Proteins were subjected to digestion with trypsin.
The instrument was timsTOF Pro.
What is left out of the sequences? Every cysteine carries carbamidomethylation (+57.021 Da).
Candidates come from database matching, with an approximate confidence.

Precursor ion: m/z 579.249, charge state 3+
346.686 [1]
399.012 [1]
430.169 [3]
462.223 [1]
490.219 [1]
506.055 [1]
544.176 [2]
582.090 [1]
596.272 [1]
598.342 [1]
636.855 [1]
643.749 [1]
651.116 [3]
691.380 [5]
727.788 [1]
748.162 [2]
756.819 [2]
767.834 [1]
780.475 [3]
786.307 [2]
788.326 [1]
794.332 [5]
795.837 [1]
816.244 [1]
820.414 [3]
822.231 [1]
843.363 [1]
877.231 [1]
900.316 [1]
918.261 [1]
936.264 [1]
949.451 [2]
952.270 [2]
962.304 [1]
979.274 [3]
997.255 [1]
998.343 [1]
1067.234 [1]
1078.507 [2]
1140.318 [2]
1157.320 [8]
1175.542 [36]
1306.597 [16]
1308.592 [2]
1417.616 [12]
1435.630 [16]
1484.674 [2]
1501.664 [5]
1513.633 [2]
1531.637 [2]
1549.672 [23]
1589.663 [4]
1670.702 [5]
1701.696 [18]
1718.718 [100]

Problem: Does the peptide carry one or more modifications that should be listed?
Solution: No, none to report.

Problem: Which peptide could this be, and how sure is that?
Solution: WNEMPEEEKETWK
ID confidence: very strong, 99%

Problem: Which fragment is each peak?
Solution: y5 (691.38), y6 (820.41), y7 (949.45), y8 (1078.51), y9 (1175.54), y10 (1306.60), y11 (1435.63), y12 (1549.67), b3 (430.17), b12 (1589.66), y11-H2O (1417.62), y12-H2O (1531.64), b4-NH3 (544.18), b12-H2O^2 (786.31)

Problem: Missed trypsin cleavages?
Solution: Cleavage was missed after K9, for a total of 1.

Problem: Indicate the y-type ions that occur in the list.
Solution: y5, y6, y7, y8, y9, y10, y11 and y12.

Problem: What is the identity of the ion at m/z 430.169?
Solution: Peak m/z 430.169 -> b3: the first 3 residues (WNE), charge 1+.